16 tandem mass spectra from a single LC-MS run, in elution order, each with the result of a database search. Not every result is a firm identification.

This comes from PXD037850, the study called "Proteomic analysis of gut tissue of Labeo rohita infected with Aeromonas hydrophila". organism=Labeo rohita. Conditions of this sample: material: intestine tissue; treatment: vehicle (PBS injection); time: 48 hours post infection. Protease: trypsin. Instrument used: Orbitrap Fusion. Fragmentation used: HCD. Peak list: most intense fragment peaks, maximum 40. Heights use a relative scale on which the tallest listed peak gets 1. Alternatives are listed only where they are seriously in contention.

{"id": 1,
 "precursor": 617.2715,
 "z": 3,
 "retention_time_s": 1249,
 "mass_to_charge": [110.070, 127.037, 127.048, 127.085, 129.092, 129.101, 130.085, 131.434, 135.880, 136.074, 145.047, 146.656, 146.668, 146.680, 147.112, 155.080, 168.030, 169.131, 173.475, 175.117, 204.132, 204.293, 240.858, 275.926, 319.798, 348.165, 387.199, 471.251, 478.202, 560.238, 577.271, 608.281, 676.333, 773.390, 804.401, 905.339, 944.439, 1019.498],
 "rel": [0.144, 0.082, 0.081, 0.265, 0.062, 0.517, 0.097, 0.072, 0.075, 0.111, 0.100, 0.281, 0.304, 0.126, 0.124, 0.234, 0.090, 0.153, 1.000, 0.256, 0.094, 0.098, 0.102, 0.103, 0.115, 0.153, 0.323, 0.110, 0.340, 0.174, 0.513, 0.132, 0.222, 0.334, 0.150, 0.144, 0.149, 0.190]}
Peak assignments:
147.112 y1
204.132 y2
478.202 y4
577.271 y5
676.333 y6
773.390 y7
387.199 y7 2+
905.339 b9
129.101 y1-H2O
130.085 y1-NH3
Ranking: {"GGKDSC(cam)QGDGGGPVVC(cam)NGK via the M+1 peak": 0.90}
Formula: C71H117N25O29S2 | Bonds covered: 7 of 18 | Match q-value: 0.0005 | From protein: trypsin (ROHU_034775, A0A498L684) | Position in protein: 189-207 | Residues the ladder does not order: G1-D9, C16-N17

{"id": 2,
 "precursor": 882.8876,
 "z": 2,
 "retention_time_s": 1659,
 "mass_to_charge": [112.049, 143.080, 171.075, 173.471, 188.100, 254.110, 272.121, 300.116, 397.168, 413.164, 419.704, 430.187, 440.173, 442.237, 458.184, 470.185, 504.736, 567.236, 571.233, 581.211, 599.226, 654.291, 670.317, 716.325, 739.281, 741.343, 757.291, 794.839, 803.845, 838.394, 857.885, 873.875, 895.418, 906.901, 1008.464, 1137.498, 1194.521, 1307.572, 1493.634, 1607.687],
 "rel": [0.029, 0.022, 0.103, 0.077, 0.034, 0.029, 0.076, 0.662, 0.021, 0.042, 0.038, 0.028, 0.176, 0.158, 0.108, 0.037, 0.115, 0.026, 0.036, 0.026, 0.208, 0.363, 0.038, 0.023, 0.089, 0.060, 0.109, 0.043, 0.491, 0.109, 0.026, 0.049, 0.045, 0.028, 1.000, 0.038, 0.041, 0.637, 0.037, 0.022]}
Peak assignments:
442.237 y4
741.343 y7
838.394 y8
895.418 y9
1008.464 y10
504.736 y10 2+
1137.498 y11
1194.521 y12
1307.572 y13
654.291 y13 2+
1493.634 y15
803.845 y16 2+
272.121 b3
458.184 b5
571.233 b6
757.291 b8
794.839 y16-H2O 2+
254.110 b3-H2O
440.173 b5-H2O
739.281 b8-H2O
430.187 a5
873.875 precursor-H2O 2+
143.080 int(P(ox)G-CO)
171.075 int(P(ox)G)
300.116 int(P(ox)GE)
397.168 int(EP(ox)GP)
413.164 int(P(ox)GEP(ox))
470.185 int(P(ox)GEP(ox)G)
567.236 int(P(ox)GEP(ox)GP)
599.226 int(P(ox)GEP(ox)GE)
Ranking: {"GTP(ox)GEP(ox)GEP(ox)GPP(ox)GEP(ox)GPR": 0.70}

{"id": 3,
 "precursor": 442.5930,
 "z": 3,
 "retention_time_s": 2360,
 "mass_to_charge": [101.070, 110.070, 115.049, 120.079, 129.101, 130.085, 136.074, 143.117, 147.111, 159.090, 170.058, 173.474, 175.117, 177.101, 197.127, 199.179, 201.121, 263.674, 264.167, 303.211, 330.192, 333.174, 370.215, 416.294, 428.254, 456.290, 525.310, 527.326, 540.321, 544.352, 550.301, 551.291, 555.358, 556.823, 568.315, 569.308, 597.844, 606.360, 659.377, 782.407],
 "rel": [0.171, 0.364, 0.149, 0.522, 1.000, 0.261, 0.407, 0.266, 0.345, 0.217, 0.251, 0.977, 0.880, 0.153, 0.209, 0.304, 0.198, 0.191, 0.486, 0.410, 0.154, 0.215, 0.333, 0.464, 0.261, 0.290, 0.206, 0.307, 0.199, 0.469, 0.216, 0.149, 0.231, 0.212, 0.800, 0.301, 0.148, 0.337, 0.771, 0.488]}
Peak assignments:
175.117 y1
303.211 y2
416.294 y3
544.352 y4
659.377 y5
330.192 y5 2+
556.823 y9 2+
606.360 y10 2+
115.049 b1
370.215 b3
568.315 b5
782.407 b7
527.326 y4-NH3
264.167 y4-NH3 2+
597.844 y10-NH3 2+
177.101 b3-NH3 2+
550.301 b5-H2O
551.291 b5-NH3
540.321 a5
201.121 int(TV)
101.070 Q immonium
Ranking: {"(carb)-AVRPTVDQLKR": 0.90}
Formula: C56H100N20O17 | Bonds covered: 9 of 10 | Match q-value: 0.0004 | From protein: Fibrinogen beta chain (H4Q32_005524, A0ABQ8N0V5) | Position in protein: 114-124 | Residues the ladder does not order: P4-T5

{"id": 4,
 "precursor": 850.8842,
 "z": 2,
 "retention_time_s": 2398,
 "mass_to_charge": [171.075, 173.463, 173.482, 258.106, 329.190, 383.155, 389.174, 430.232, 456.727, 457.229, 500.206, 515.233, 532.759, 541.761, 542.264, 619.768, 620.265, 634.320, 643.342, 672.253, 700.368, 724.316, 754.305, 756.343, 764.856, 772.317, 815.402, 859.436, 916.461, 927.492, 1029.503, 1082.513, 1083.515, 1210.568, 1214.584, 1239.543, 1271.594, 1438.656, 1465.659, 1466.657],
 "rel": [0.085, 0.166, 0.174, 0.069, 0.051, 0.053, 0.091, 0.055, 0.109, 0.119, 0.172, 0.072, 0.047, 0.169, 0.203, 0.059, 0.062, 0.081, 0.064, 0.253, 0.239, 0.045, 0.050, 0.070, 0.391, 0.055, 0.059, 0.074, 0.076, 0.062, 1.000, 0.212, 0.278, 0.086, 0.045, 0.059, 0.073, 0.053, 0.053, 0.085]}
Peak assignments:
329.190 y3
634.320 y6
859.436 y8
916.461 y9
1029.503 y10
1214.584 y12
1271.594 y13
764.856 y16 2+
672.253 b8
756.343 y16-NH3 2+
258.106 a3
171.075 int(P(ox)G)
500.206 int(P(ox)GSGGQ)
Ranking: {"GDP(ox)GSGGQP(ox)GPQGFTGPR": 0.40}

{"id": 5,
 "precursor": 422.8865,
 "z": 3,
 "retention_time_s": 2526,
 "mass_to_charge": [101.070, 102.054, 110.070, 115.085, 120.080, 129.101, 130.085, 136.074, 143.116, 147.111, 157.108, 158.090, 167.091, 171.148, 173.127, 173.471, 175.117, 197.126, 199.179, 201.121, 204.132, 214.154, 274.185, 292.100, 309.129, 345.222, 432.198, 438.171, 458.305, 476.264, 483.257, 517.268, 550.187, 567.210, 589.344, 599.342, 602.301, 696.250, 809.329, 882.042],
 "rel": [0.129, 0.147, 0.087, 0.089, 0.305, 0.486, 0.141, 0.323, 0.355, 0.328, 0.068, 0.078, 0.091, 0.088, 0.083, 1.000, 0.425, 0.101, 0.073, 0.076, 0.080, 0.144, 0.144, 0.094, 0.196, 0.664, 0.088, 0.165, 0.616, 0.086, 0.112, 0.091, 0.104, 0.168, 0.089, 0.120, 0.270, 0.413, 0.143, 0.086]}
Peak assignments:
175.117 y1
274.185 y2
345.222 y3
458.305 y4
309.129 b2
438.171 b3
567.210 b4
696.250 b5
809.329 b6
157.108 y1-H2O
158.090 y1-NH3
292.100 b2-NH3
550.187 b4-NH3
102.054 E immonium
110.070 H immonium
Ranking: {"(cam)-NHEEELLAVR": 0.50, "NH(cam)EEELLAVR": 0.25}
Localization is not certain.

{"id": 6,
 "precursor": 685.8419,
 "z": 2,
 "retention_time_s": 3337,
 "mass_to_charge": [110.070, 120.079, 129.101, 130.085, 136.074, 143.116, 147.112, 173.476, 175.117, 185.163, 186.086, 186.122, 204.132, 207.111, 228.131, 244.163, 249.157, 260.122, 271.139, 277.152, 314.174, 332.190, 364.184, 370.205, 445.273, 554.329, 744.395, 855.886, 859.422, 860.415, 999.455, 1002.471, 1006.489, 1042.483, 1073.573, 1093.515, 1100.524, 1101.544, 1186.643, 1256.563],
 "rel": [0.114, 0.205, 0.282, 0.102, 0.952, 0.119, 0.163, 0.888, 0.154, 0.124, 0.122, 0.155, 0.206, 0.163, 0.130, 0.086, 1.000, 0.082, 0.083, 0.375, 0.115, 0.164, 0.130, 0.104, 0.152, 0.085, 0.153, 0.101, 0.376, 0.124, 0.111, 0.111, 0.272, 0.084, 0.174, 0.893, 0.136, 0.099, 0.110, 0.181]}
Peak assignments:
147.112 y1
204.132 y2
332.190 y3
445.273 y4
744.395 y7
859.422 y8
1006.489 y9
1093.515 y10
277.152 b2
364.184 b3
129.101 y1-H2O
130.085 y1-NH3
186.122 y2-H2O
249.157 a2
186.086 int(QG)
370.205 int(QLQ)
120.079 F immonium
136.074 Y immonium
Ranking: {"IYSFDGNQLQGK via the M+1 peak": 0.99}
Formula: C61H92N16O20 | Bonds covered: 8 of 11 | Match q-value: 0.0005 | Residues the ladder does not order: I1-Y2, G6-Q8

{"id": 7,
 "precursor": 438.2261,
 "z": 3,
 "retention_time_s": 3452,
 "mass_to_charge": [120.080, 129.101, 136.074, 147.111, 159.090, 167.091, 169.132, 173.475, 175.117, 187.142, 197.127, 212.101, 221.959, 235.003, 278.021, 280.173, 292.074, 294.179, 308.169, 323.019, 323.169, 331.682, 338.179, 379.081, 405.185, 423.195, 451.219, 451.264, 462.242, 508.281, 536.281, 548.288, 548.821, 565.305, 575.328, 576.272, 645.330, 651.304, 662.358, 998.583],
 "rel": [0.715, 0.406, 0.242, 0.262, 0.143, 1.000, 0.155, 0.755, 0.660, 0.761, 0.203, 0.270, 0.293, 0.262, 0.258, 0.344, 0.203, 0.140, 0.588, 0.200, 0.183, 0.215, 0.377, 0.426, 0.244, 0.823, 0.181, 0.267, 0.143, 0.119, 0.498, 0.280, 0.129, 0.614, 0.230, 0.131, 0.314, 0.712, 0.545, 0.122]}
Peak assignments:
175.117 y1
338.179 y2
451.264 y3
565.305 y4
662.358 y5
331.682 y5 2+
308.169 b2
423.195 b3
212.101 b3 2+
536.281 b4
651.304 b5
645.330 y5-NH3
323.169 y5-NH3 2+
405.185 b3-H2O
167.091 a1
280.173 a2
508.281 a4
136.074 Y immonium
Ranking: {"H(cam)LDLDPNLYR": 0.35, "(cam)-HLDLDPNLYR": 0.35}
Localization is not certain.

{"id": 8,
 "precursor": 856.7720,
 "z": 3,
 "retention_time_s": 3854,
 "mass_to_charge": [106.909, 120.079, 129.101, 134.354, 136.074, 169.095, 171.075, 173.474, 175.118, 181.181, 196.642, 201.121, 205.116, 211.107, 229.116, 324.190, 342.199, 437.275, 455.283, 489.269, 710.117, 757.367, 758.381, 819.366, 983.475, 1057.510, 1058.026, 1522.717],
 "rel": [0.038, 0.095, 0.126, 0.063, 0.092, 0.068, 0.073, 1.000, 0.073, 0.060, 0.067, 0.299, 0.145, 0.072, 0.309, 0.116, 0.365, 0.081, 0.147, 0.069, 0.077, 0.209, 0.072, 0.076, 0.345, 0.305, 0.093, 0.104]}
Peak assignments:
205.116 y2
757.367 y8
1522.717 y15
983.475 y19 2+
229.116 b2
342.199 b3
455.283 b4
211.107 b2-H2O
324.190 b3-H2O
437.275 b4-H2O
201.121 a2
169.095 int(PA)
120.079 F immonium
Ranking: {"EVLLFPAM(ox)KPEENKPAPPAEGTSV via the M+1 peak": 0.40, "EVLLFP(ox)AMKPEENKPAPPAEGTSV via the M+1 peak": 0.30, "EVLLFPAMKP(ox)EENKPAPPAEGTSV via the M+1 peak": 0.05, "EVLLFPAMKPEENKP(ox)APPAEGTSV via the M+1 peak": 0.05}
Localization is not certain.
From protein: Lysine--tRNA ligase (H4Q32_000966, A0ABQ8MH29) | Position in protein: 589-612

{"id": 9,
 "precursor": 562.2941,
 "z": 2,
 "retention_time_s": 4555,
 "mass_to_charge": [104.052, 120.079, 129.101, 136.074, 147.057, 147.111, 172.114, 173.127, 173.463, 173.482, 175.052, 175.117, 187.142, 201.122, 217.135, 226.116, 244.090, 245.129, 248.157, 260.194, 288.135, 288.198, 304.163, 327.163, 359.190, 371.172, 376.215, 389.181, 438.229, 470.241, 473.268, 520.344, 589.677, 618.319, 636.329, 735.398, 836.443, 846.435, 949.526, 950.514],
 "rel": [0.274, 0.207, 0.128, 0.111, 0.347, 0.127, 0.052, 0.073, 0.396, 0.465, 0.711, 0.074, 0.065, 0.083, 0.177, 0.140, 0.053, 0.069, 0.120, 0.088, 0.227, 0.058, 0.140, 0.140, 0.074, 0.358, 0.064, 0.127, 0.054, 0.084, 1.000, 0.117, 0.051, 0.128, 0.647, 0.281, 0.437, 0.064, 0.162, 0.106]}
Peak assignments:
147.111 y1
248.157 y2
376.215 y3
473.268 y4
636.329 y5
735.398 y6
836.443 y7
949.526 y8
175.052 b1
288.135 b2
389.181 b3
129.101 y1-H2O
359.190 y3-NH3
618.319 y5-H2O
371.172 b3-H2O
470.241 b4-H2O
147.057 a1
173.127 int(TV-CO)
201.122 int(TV)
226.116 int(PQ)
327.163 int(PQT)
104.052 M immonium
136.074 Y immonium
Ranking: {"(carb)-MLTVYPQTK": 0.90}
Formula: C50H82N12O15S | Bonds covered: 8 of 8 | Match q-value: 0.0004 | Residues the ladder does not order: none

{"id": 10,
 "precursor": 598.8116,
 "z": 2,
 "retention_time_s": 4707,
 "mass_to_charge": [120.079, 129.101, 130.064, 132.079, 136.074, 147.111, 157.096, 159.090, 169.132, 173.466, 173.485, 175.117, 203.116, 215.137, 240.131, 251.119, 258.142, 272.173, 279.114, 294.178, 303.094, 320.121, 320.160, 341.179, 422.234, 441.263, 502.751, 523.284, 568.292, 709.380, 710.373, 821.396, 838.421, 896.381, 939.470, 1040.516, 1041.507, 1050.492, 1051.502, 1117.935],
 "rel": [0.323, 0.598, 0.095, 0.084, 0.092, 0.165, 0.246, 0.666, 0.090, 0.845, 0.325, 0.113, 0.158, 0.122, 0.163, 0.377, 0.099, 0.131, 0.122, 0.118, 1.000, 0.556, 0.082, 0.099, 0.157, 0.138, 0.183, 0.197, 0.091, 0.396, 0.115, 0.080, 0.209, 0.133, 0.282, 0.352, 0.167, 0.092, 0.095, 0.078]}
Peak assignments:
147.111 y1
294.178 y2
422.234 y4
523.284 y5
709.380 y7
838.421 y8
939.470 y9
1040.516 y10
157.096 b1
258.142 b2
1050.492 b10
821.396 y8-NH3
240.131 b2-H2O
341.179 b3-H2O
129.101 a1
120.079 F immonium
1051.502 b10 13C
Ranking: {"(carb)-LTTESVTGAFK": 0.90}
Formula: C52H85N13O19 | Bonds covered: 8 of 10 | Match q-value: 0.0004 | From protein: Lumican (ROHU_026584, A0A498ML95) | Position in protein: 177-187 | Residues the ladder does not order: S5-V6, G8-A9

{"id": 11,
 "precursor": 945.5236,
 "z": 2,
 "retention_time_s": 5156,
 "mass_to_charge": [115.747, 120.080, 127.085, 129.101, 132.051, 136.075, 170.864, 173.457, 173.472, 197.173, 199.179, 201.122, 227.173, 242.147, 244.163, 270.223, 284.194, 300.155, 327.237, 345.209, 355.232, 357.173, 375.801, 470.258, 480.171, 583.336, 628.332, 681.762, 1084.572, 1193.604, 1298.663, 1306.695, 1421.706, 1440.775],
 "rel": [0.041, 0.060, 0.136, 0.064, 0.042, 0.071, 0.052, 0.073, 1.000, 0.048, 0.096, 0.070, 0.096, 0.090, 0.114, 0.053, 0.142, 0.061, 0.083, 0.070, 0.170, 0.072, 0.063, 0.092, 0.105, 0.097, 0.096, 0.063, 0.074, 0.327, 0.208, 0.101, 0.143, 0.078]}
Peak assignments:
244.163 y2
345.209 y3
1193.604 y12
1306.695 y13
1421.706 y14
227.173 b2
284.194 b3
355.232 b4
583.336 b6
129.101 y1-H2O
199.179 a2
327.237 a4
242.147 int(LGA)
357.173 int(GALD)
120.080 F immonium
Ranking: {"ILGALDLGGSSTQIAFTPK via the M+1 peak": 0.90}
Formula: C85H141N21O27 | Bonds covered: 8 of 18 | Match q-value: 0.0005 | Residues the ladder does not order: G8-F16, P18-K19

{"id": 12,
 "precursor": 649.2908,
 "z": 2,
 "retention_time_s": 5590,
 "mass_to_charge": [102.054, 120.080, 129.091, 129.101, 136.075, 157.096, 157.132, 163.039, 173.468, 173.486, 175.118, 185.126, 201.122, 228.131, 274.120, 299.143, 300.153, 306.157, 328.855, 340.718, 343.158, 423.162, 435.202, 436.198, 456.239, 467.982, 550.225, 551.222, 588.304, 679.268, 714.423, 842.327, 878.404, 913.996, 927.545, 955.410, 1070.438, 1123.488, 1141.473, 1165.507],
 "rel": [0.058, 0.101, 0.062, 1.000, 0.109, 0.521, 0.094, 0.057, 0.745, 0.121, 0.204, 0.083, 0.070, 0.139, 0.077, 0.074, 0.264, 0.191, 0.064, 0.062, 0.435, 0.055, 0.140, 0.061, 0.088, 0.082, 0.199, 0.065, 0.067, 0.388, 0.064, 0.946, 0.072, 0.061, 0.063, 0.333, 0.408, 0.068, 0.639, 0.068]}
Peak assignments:
175.118 y1
306.157 y2
435.202 y3
550.225 y4
679.268 y5
842.327 y6
955.410 y7
1070.438 y8
1141.473 y9
157.096 b1
228.131 b2
343.158 b3
456.239 b4
129.101 a1
300.153 int(ADL)
102.054 E immonium
136.075 Y immonium
Ranking: {"(carb)-IADLYEDEMR": 0.85}
Formula: C54H84N14O21S | Bonds covered: 9 of 9 | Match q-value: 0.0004 | Residues the ladder does not order: none

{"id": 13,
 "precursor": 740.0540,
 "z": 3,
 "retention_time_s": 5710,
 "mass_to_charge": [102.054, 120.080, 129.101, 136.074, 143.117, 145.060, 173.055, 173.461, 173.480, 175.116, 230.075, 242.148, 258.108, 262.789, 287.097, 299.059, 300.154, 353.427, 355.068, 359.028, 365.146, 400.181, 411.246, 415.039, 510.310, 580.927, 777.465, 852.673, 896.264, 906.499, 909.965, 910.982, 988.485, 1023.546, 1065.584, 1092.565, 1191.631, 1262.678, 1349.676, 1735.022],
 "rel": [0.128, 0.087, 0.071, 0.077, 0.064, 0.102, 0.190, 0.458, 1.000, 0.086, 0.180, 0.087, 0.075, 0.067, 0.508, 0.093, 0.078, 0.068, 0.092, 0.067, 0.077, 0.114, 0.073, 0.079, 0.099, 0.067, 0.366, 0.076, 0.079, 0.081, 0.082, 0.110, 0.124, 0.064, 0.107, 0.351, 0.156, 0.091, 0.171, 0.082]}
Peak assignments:
175.116 y1
411.246 y3
510.310 y4
777.465 y7
906.499 y8
1092.565 y10
1191.631 y11
1262.678 y12
909.965 y18 2+
1023.546 y21 2+
173.055 b1
230.075 b2
287.097 b3
400.181 b4
145.060 a1
258.108 int(GEA)
300.154 int(LGE)
102.054 E immonium
Ranking: {"(carb)-EGGLGEAVLSAVGEEPGIVVHR": 0.90}
Formula: C95H156N28O33 | Bonds covered: 12 of 21 | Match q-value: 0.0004 | Residues the ladder does not order: G5-S10, G13-E14, P16-I18, V20-H21

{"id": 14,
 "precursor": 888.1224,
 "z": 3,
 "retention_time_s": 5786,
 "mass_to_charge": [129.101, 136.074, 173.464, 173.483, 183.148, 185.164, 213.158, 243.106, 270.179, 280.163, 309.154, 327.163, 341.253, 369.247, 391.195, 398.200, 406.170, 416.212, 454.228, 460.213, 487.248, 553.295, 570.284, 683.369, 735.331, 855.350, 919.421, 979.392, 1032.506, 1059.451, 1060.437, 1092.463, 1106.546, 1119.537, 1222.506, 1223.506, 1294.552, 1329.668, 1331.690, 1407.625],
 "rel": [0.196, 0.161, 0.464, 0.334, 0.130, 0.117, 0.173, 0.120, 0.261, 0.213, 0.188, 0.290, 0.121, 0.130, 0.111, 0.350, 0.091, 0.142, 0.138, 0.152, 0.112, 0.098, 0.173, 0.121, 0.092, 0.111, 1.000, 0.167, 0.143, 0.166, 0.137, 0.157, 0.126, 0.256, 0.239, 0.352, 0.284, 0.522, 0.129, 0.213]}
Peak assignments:
735.331 y8
919.421 y10
460.213 y10 2+
1032.506 y11
1119.537 y12
1329.668 y14
416.212 b4
487.248 b5
1106.546 b10
327.163 b3-H2O
398.200 b4-H2O
570.284 b6-H2O
683.369 b7-H2O
129.101 a1
243.106 int(NQ)
391.195 int(QYV)
406.170 int(NQY)
136.074 Y immonium
Ranking: {"(carb)-LSTAATLNQYVQPISLPSGC(cam)AAAGTK": 0.40}

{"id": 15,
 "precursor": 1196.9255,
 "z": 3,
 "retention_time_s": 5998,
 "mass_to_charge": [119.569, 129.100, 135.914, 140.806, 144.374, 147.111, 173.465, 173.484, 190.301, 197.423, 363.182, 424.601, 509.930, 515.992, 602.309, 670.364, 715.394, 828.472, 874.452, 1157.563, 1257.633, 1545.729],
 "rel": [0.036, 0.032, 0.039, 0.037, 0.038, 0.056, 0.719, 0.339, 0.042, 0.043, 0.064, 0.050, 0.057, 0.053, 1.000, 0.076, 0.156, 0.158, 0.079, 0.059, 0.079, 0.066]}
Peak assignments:
147.111 y1
363.182 y3
602.309 y6
715.394 y7
828.472 y8
1545.729 y14
670.364 b7
874.452 b9
1257.633 b13
129.100 y1-H2O
1157.563 y21-H2O 2+
Ranking: {"LAN(deam)GTIVGFPNATPYEGNILEAEC(cam)DILIPAASEK": 0.80}

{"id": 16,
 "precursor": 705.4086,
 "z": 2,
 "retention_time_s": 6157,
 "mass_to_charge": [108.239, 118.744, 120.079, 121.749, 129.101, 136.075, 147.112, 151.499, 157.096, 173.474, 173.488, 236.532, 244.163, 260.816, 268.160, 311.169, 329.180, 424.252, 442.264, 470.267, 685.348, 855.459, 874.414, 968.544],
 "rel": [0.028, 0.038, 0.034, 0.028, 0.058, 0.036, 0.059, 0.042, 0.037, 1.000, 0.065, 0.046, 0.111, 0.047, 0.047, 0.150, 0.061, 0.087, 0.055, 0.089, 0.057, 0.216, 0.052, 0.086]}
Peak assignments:
470.267 y4
685.348 y6
855.459 y8
968.544 y9
157.096 b1
329.180 b3
442.264 b4
311.169 b3-H2O
424.252 b4-H2O
129.101 a1
Ranking: {"(carb)-LATLLGLQSPPTR": 0.40}